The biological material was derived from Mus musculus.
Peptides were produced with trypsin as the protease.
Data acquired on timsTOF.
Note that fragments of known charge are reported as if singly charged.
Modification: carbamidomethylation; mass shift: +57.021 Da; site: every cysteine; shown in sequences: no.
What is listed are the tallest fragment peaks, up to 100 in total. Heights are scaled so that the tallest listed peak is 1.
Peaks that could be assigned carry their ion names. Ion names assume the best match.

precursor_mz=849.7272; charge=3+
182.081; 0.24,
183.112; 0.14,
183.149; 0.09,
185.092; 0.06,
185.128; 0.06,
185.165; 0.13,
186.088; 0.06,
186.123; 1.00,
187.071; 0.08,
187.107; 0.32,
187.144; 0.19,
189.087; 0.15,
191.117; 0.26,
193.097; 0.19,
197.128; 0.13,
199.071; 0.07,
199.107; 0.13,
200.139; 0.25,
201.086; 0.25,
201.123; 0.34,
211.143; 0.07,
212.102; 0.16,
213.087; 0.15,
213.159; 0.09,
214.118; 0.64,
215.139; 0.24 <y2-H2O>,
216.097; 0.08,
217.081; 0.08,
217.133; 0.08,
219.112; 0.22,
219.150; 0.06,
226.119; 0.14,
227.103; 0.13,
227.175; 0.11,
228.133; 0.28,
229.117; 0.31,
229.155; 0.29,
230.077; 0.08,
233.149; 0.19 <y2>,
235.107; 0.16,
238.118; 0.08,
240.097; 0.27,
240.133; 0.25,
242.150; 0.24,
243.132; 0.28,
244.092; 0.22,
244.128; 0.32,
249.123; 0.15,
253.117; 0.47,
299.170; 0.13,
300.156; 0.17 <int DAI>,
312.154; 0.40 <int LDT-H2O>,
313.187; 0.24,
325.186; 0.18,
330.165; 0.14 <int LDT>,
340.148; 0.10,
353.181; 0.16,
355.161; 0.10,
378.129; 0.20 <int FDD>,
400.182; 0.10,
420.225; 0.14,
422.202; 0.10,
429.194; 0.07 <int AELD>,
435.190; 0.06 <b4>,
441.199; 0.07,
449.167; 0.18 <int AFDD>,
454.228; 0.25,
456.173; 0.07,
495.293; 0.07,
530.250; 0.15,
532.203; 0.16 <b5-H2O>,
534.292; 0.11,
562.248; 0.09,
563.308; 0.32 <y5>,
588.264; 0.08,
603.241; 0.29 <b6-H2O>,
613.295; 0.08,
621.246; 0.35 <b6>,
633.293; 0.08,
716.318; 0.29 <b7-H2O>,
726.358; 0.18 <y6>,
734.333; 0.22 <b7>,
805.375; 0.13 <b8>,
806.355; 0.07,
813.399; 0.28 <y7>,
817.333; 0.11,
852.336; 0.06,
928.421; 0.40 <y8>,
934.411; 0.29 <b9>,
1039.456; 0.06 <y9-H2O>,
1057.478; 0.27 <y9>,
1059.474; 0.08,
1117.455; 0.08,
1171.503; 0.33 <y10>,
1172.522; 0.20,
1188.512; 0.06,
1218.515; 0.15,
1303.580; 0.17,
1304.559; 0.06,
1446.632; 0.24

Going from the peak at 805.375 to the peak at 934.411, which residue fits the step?
The separation is 129.036, consistent with glutamate (E) at residue mass 129.043.

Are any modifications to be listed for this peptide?
No reportable modification.

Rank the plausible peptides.
TAFDDAIAELDTLNEDSYKDSTL
Certainty: confident, 99%